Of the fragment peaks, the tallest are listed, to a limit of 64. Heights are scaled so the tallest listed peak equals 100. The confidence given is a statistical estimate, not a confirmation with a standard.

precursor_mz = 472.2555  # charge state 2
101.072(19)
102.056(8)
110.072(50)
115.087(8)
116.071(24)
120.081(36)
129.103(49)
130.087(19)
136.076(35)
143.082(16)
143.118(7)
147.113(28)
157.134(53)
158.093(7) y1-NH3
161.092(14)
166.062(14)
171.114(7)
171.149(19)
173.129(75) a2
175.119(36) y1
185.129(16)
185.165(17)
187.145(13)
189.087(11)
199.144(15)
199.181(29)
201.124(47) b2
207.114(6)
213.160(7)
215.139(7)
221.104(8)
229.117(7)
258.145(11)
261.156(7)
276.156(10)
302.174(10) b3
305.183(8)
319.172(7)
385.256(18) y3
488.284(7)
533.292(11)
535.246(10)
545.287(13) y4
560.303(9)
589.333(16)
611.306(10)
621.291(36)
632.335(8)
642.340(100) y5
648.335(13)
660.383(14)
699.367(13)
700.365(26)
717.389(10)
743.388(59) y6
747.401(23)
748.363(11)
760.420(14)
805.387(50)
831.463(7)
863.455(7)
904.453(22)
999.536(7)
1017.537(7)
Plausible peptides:
* TVTPC(cam)PLR (confident)
Modifications: carbamidomethylation on C5; Matched intensity: 28%; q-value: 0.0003; Organism: Trypanosoma brucei; Measured neutral mass: 942.496 Da; Residues the ladder does not order: T1-V2, P6-L7

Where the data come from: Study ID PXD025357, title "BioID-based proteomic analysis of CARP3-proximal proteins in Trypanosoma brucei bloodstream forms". The material is from Trypanosoma brucei. Sample details: material: cells; time: bloodstream form. The protease used was trypsin. Tandem mass spectra were obtained on Q Exactive. Charge deconvolution was applied to those fragments whose charge was readable.